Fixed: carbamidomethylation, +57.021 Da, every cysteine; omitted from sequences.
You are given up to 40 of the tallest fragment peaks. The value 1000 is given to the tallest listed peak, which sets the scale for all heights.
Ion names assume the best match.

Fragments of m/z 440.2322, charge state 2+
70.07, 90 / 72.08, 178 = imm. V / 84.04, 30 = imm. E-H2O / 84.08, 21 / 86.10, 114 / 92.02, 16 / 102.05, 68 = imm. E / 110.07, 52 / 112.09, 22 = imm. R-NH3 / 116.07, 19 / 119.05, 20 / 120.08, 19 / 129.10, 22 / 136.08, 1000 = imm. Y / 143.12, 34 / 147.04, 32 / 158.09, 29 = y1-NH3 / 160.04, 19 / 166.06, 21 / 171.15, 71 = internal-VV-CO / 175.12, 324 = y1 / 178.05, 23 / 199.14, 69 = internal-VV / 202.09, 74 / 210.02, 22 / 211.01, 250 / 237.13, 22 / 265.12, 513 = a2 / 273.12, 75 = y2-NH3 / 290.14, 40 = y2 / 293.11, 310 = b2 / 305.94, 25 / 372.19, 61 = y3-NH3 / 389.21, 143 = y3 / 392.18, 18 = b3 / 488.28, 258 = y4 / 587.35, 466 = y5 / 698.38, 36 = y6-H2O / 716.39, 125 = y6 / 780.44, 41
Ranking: {"YEVVVDR": 0.99}
Modified residues: none; Matched intensity: 80%; Backbone bonds with an ion: 6 of 6; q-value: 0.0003; Cleavage: one end was not made by the enzyme

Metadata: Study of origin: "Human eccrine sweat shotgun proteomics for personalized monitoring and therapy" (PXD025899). The sample analysed here came from Homo sapiens. Conditions of this sample: material: eccrine sweat; clinical group: healthy. The proteins underwent trypsin digestion. Acquired on Q Exactive Plus. The software merged each recognised isotope cluster into one peak at charge 1.